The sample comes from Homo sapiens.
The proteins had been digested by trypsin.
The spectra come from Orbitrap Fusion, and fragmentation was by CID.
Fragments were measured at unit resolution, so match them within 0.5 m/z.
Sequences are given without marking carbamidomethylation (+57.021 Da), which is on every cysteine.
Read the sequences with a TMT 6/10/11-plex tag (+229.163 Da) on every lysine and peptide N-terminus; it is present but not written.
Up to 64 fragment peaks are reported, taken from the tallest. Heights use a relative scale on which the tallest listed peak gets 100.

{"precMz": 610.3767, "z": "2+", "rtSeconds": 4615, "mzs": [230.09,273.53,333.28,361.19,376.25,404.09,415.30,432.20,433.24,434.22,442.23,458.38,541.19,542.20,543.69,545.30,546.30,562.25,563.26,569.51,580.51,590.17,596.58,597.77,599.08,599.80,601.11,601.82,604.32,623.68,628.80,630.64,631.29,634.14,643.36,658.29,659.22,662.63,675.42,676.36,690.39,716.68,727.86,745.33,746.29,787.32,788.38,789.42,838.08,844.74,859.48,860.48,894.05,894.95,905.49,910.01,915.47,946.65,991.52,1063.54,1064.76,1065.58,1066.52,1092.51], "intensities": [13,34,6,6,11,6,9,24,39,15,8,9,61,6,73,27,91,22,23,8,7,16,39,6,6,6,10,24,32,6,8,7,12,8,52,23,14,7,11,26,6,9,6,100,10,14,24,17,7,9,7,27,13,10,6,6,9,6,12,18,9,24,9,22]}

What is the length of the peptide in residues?
Residues: 7.

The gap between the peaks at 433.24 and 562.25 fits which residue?
It works out to 129.01, which fits glutamate (E) (residue mass 129.04).

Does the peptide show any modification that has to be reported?
Modifications to report: none.

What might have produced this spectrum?
* MAIIEGK | 99%

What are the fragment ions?
| m/z | ion |
|---|---|
| 333.28 | a1 |
| 361.19 | b1 |
| 376.25 | y1 |
| 404.09 | a2 |
| 415.30 | y2-H2O |
| 432.20 | b2 |
| 433.24 | y2 |
| 434.22 | y2 iso1 |
| 545.30 | b3 |
| 562.25 | y3 |
| 658.29 | b4 or y4-NH3 |
| 675.42 | y4 |
| 787.32 | b5 |
| 788.38 | y5 |
| 859.48 | y6 |

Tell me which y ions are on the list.
y1, y2, y3, y4, y5 and y6.

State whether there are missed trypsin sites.
Count: 0.

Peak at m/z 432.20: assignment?
The peak at m/z 432.20 comes from b2, that is, the first 2 residues (MA), charge 1+.

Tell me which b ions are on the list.
b1, b2, b3 and b5.